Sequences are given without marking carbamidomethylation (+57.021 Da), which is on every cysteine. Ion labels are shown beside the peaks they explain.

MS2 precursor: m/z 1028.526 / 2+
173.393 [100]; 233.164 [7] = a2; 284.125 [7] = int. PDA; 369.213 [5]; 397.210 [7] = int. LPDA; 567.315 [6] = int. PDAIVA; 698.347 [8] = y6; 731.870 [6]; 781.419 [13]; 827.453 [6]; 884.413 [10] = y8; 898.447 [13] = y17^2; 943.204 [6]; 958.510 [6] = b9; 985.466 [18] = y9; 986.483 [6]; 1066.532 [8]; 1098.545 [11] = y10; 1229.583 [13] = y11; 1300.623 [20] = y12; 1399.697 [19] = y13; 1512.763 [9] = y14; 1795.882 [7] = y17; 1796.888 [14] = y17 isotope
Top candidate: FLPDAIVAMLTGEHINVSE
Confidence: 99%
Competing matches: n/a
Elemental formula: C92H146N22O29S
Calculated monoisotopic mass: 2055.0347 Da
Intensity explained: 54%
Backbone bonds with an ion: 9 of 18
Organism: Ferrimicrobium acidiphilum
Observed mass: 2055.037 Da
Specificity: one end was not made by the enzyme
Order not shown by the fragments: F1-L2, P3-A5, G12-E13, H14-E19

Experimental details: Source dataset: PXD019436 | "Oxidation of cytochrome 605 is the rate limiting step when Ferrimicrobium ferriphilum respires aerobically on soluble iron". The specimen is from Ferrimicrobium acidiphilum DSM 19497. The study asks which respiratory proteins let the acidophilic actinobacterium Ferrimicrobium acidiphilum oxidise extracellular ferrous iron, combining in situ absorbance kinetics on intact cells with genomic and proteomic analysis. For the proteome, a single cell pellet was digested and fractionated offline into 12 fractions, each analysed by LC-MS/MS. The sample: run type: fraction series; strain: DSM 19497; material: cells; fraction: basic reverse phase fraction 07. The protease used was trypsin. MS/MS on Orbitrap Fusion, fragmentation by HCD.